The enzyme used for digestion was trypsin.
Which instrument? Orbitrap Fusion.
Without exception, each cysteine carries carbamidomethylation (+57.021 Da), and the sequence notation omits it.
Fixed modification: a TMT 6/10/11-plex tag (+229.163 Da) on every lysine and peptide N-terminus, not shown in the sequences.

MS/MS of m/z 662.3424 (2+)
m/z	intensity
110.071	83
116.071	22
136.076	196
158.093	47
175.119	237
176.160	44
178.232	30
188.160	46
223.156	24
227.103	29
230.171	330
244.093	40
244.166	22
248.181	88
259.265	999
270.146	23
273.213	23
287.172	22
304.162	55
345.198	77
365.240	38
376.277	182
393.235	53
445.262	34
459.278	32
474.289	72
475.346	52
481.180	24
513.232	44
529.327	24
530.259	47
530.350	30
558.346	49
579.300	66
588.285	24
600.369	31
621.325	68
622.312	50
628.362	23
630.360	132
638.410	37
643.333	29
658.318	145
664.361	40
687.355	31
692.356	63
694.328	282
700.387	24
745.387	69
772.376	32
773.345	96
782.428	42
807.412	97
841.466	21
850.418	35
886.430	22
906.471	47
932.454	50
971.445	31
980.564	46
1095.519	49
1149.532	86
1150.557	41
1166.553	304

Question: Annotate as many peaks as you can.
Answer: whole tag 230.171; b4 694.328; y1 175.119; Imm-Y 136.076; y5 630.360; b5 807.412; y6 745.387; b3 579.300; b1 393.235; y1-NH3 158.093; a1 365.240

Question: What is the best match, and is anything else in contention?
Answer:
1) YADDIVQDR [confident]